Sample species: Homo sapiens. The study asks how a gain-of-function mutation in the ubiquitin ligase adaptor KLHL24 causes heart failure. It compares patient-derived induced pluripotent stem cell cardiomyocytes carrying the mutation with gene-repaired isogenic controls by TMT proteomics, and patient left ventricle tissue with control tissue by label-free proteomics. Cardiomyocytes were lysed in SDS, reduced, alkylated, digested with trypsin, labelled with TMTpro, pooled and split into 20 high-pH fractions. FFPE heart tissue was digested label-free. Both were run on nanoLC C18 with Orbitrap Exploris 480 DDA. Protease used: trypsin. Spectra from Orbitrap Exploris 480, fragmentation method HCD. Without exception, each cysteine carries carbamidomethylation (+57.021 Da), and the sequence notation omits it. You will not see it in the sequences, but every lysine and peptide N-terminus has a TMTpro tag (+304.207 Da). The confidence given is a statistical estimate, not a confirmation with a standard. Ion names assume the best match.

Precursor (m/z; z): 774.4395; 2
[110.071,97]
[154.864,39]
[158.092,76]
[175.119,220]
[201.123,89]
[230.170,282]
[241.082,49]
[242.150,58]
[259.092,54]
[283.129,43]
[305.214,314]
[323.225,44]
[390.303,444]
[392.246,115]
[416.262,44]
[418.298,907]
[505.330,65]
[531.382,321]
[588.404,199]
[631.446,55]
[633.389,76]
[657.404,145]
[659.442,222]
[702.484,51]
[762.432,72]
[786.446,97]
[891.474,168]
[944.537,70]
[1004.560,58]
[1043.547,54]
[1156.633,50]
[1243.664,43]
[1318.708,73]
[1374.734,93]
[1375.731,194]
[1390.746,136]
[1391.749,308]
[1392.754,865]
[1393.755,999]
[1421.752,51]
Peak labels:
| m/z | ion |
|---|---|
| 175.12 | y(1) |
| 416.26 | y(3) |
| 657.40 | y(5) |
| 786.45 | y(6) |
| 1043.55 | y(8) |
| 1156.63 | y(9) |
| 392.25 | b(1) |
| 505.33 | b(2) |
| 633.39 | b(3) |
| 762.43 | b(4) |
| 891.47 | b(5) |
| 1004.56 | b(6) |
| 158.09 | y(1)-NH3 |
| 305.21 | whole tag |
Candidate peptides:
- SIQEELQQLR: 99%
Elemental formula: C60[13C]7H115N17[15N]2O22; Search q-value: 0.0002; Observed mass: 1546.864 Da; Order taken from the database: Q8-L9